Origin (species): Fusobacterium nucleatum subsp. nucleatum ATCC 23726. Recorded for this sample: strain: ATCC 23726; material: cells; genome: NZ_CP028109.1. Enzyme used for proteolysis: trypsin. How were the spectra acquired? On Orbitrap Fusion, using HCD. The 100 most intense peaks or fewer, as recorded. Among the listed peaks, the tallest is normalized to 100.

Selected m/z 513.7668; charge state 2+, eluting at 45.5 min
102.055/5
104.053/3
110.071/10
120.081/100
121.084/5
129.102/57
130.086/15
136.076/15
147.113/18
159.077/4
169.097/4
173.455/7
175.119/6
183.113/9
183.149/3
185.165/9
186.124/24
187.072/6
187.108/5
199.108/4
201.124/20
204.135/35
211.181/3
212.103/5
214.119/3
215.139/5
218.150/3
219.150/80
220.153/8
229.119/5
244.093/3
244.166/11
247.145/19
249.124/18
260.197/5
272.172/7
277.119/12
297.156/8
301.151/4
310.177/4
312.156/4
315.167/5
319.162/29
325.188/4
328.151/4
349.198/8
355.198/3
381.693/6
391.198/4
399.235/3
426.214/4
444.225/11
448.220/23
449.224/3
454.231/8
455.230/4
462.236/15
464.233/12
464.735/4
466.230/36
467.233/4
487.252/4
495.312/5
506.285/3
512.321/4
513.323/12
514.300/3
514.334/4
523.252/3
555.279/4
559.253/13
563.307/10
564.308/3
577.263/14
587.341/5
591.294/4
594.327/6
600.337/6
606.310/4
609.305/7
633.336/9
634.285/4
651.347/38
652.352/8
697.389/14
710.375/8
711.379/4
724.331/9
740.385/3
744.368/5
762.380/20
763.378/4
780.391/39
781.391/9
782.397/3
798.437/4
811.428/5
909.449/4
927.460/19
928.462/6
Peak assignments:
  147.11 y1 +K
  204.14 y2 +G
  319.16 y3 +N[Deamidated]
  466.23 y4 +F
  594.33 y5 +K
  651.35 y6 +G
  780.39 y7 +E
  927.46 y8 +F
  464.23 y8^2+
  247.15 b2 +VF
  129.10 y1-H2O
  130.09 y1-NH3
  186.12 y2-H2O
  187.11 y2-NH3
  301.15 y3-H2O
  448.22 y4-H2O
  762.38 y7-H2O
  381.69 y7-H2O^2+
  909.45 y8-H2O
  219.15 a2
  159.08 int(EG-CO)
  187.07 int(EG)
  249.12 int(FE-CO)
  277.12 int(FE)
  297.16 int(EGK-H2O)
  315.17 int(EGK)
  391.20 int(KFN[Deamidated])
  462.24 int(FEGK)
  102.06 Imm-E
  120.08 Imm-F
  121.08 Imm-F iso1
  220.15 a2 iso1
  449.22 y4-H2O iso1
  464.74 y8^2+ iso1
  467.23 y4 iso1
  652.35 y6 iso1
  763.38 y7-H2O iso1
  781.39 y7 iso1
  782.40 y7 iso2
  928.46 y8 iso1
Likeliest peptide: VFEGKFN[Deamidated]GK
Match confidence: 0.99
Mods: deamidation on N7
Formula: C48H71N11O14
Theoretical neutral mass: 1025.5182 Da
Precursor mass error: +0.8 ppm
Backbone bonds with an ion: 8 of 8
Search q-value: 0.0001